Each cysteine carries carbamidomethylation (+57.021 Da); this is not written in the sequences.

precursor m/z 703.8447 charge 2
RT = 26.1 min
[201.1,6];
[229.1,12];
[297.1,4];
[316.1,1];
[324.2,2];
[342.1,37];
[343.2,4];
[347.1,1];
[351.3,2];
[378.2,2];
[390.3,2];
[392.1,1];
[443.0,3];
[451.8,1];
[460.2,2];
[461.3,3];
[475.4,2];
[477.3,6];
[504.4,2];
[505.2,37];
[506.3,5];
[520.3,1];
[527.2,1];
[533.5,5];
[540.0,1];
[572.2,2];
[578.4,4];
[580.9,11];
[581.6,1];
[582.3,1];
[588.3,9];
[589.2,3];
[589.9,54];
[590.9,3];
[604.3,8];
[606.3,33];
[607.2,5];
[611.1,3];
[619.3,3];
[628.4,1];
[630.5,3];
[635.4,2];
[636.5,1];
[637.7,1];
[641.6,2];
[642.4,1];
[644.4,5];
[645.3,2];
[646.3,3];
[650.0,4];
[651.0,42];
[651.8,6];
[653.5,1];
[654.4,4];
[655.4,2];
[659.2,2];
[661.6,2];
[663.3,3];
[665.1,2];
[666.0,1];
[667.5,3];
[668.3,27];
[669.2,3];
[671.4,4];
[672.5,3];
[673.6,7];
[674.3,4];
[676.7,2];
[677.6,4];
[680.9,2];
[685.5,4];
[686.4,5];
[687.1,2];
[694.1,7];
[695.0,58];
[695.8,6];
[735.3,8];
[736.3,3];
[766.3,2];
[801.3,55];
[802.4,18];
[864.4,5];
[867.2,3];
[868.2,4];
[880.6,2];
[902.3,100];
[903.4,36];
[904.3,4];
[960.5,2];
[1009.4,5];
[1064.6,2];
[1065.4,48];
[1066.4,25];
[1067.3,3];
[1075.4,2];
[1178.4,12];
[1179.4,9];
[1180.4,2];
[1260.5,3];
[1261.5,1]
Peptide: DILYTPNEENAK
Certainty: 0.99
Calculated monoisotopic mass: 1405.6725 Da
Explained intensity: 68%
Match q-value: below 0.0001
Protein: Ribulokinase (araB, A0AAC9QUT7)
Residues: 509-520
Measured neutral mass: 1405.675 Da
Fragment matches:
902.3,y(8)
695.0,precursor-18^2
801.3,y(7)
589.9,y(10)^2
1065.4,y(9)
505.2,b(4)
342.1,b(3)
903.4,y(8) M+1
606.3,b(5)
1066.4,y(9) M+1
802.4,y(7) M+1
1178.4,y(10)
229.1,b(2)
580.9,y(10)-18^2
1179.4,y(10) M+1
588.3,b(5)-18
477.3,a(4)
506.3,b(4) M+1
607.2,b(5) M+1
589.2,b(5)-18 M+1
646.3,y(11)^2
461.3,y(4)
1260.5,b(11)
1075.4,b(9)
324.2,b(3)-18
1261.5,b(11) M+1

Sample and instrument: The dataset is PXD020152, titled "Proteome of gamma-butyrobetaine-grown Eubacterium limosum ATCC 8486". The origin of the sample is Eubacterium limosum. Sample conditions: strain: ATCC 8486; genome: CP019962.1; material: cells; treatment: gamma-butyrobetaine as growth substrate; dose: 50 mM; medium: defined anaerobic low salt medium. Proteins were subjected to digestion with trypsin. Which instrument? Orbitrap Fusion. Expect fragment mass errors of up to 0.5 m/z.